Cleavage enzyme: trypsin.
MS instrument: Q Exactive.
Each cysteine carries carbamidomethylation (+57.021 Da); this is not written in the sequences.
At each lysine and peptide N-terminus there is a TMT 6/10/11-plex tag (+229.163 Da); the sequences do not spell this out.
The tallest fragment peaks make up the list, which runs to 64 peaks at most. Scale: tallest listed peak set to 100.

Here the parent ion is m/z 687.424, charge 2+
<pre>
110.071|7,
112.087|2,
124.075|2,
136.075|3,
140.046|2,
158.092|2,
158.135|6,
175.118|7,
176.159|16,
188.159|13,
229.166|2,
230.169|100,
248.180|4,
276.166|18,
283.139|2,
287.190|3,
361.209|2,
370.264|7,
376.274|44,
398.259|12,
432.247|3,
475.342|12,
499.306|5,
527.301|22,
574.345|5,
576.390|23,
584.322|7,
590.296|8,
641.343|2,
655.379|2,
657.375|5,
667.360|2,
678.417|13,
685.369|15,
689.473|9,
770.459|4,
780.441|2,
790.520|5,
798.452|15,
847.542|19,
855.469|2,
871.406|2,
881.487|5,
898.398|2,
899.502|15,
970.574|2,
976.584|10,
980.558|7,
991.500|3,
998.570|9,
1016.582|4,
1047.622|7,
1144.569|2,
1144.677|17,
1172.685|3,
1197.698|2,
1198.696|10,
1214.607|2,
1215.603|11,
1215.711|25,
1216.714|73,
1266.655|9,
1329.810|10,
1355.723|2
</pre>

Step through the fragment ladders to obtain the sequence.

Since the precursor at m/z 687.424 has charge 2+, its neutral mass is 1372.833 Da.

y ions read from the C-terminal end; the starting point is water plus a proton (19.018):
y1 376.274: +357.256 = K(+229.16)
y2 475.342: +99.068 = V
y3 576.390: +101.048 = T
y4 689.473: +113.083 = L/I
y5 790.520: +101.047 = T
y6 847.542: +57.022 = G
y7 976.584: +129.042 = E
y8 1047.622: +71.038 = A
From: last y ion; to: whole peptide (MH+); difference: 326.22 = P with the terminal +229.16

From a start of one proton (1.007), the b ions read from the N-terminal end:
b2 398.259: +397.252 = a gap, perhaps A + P, after taking off the terminal +229.16
b3 527.301: +129.042 = E
b4 584.322: +57.021 = G
b5 685.369: +101.047 = T
b6 798.452: +113.083 = L/I
b7 899.502: +101.050 = T
b8 998.570: +99.068 = V
Subtract the last b ion from the whole peptide (MH+, less water): 357.26 = K(+229.16)

matched_peptide = PAEGTITVK; calculated_mass = 1372.833 Da. Telling L from I takes more than these masses.

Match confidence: 99%
Ion assignments:
230.169 → tag ion
370.264 → a2
376.274 → y1
398.259 → b2
475.342 → y2
499.306 → a3
527.301 → b3
576.390 → y3
584.322 → b4
657.375 → a5
667.360 → b5-H2O
678.417 → parent-H2O 2+
685.369 → b5
689.473 → y4
770.459 → a6
780.441 → b6-H2O
790.520 → y5
798.452 → b6
847.542 → y6
881.487 → b7-H2O
899.502 → b7
970.574 → a8
976.584 → y7
980.558 → b8-H2O
998.570 → b8
1047.622 → y8